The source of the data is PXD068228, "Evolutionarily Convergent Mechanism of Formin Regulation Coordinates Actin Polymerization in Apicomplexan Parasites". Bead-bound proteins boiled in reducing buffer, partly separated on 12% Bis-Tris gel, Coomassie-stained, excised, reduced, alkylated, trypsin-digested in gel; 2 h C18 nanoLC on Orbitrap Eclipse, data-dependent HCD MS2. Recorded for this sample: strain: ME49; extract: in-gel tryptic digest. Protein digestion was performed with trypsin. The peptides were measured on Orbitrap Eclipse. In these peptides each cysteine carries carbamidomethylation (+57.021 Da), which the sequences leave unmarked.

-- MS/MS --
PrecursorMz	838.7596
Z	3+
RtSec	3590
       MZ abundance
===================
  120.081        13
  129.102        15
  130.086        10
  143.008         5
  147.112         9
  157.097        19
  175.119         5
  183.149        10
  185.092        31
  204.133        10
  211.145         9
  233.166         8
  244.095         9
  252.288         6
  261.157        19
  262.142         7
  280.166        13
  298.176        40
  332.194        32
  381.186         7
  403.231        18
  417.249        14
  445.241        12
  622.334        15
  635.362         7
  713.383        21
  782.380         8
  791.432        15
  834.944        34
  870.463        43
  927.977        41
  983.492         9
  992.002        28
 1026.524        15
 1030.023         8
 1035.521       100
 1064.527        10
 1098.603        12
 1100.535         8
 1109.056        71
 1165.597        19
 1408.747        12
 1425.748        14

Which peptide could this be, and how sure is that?
SPLFSQDASGVGGGRPSGVGGQLAAGGK
Confidence in the match: 99%
Close rivals: none

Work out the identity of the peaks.
120.081 imm. F, 129.102 y1-H2O, 130.086 y1-NH3, 147.112 y1, 157.097 a2, 183.149 PL-CO internal, 185.092 b2, 204.133 y2, 211.145 PL internal, 244.095 QD internal, 261.157 y3, 280.166 b3-H2O, 298.176 b3, 332.194 y4, 403.231 y5, 417.249 a4, 445.241 b4, 713.383 y17^2+, 791.432 y19^2+, 834.944 y20^2+, 870.463 y21^2+, 927.977 y22^2+, 983.492 y23-NH3^2+, 992.002 y23^2+, 1026.524 y24-H2O^2+, 1035.521 y24^2+, 1098.603 y13, 1100.535 y25-NH3^2+, 1109.056 y25^2+, 1165.597 y26^2+, 1408.747 y17-NH3, 1425.748 y17

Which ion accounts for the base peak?
You are looking at y24^2+ at m/z 1035.521, which corresponds to the last 24 residues (SQDASGVGGGRPSGVGGQLAAGGK), charge 2+.